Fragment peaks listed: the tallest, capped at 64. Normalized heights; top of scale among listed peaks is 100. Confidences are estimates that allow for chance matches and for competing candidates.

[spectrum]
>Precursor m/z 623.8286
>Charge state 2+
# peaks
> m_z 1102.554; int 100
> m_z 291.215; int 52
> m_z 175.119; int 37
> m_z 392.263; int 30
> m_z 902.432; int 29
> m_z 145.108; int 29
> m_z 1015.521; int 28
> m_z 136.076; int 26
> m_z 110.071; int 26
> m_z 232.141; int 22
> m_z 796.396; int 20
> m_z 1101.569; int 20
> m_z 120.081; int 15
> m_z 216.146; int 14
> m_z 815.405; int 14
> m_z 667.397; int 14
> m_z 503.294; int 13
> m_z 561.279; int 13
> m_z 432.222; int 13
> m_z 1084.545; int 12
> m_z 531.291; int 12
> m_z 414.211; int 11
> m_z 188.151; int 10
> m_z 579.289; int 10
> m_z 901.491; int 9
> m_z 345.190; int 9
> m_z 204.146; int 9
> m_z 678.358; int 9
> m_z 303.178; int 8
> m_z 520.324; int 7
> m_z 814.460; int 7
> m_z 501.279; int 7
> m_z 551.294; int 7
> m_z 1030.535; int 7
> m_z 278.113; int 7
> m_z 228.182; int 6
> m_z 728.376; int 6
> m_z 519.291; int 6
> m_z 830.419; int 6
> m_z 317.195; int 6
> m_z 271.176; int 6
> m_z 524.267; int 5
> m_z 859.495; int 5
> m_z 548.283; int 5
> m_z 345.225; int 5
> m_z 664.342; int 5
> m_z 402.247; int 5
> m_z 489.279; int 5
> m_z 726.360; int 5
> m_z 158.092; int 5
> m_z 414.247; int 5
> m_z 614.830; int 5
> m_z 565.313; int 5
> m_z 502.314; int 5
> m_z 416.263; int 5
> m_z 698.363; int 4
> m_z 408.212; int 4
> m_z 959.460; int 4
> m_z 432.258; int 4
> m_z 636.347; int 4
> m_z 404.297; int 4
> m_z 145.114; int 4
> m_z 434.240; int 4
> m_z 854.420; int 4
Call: (itraq4)-SLSSYNYIR
Conf.: 99%
Alternative assignments: n/a
Mods: an iTRAQ 4-plex tag on the N-terminus
Precursor error: -3.9 ppm
Backbone bonds with an ion: 8 of 8
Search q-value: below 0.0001
Protein's organism: Mus musculus
Observed mass: 1245.643 Da
Order not shown by the fragments: none
Annotated peaks:
* 175.119 = y1
* 565.313 = y4
* 728.376 = y5
* 815.405 = y6
* 902.432 = y7
* 1015.521 = y8
* 232.141 = b1
* 345.225 = b2
* 432.258 = b3
* 519.291 = b4
* 796.396 = b6
* 959.460 = b7
* 158.092 = y1-NH3
* 271.176 = y2-NH3
* 434.240 = y3-NH3
* 548.283 = y4-NH3
* 414.247 = b3-H2O
* 501.279 = b4-H2O
* 664.342 = b5-H2O
* 204.146 = a1
* 614.830 = prec-H2O(2+)
* 136.076 = imm Y
* 145.108 = tag ion

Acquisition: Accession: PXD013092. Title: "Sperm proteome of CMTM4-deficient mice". The sample comes from Mus musculus. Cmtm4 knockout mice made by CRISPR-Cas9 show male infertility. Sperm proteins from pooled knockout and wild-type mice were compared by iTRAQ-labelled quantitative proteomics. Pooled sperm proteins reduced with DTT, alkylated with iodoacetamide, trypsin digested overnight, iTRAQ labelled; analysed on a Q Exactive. Conditions of this sample: material: sperm; itraq mix: Cmtm4 knockout and wild type. For digestion, trypsin was used. The instrument was Q Exactive.